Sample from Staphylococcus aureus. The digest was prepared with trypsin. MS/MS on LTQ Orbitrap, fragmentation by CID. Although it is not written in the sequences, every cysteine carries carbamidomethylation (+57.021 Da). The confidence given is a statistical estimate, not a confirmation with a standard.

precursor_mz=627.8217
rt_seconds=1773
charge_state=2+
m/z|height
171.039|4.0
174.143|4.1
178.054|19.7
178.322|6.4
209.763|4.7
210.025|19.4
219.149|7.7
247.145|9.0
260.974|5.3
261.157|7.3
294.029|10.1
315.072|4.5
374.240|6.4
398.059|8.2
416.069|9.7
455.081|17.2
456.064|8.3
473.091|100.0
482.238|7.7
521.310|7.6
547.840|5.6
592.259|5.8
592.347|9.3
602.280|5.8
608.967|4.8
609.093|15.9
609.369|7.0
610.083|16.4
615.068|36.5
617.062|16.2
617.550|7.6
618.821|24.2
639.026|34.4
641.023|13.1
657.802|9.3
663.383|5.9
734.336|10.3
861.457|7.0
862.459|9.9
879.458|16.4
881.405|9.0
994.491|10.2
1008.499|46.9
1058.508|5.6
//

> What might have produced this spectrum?
1. FVEDTAAFINK	secure, 99%

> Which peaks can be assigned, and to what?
[(261.157, "y2"), (374.240, "y3"), (521.310, "y4"), (592.347, "y5"), (663.383, "y6"), (879.458, "y8"), (1008.499, "y9"), (247.145, "b2"), (592.259, "b5"), (734.336, "b7"), (881.405, "b8"), (994.491, "b9"), (861.457, "y8-H2O"), (219.149, "a2"), (618.821, "p-H2O++")]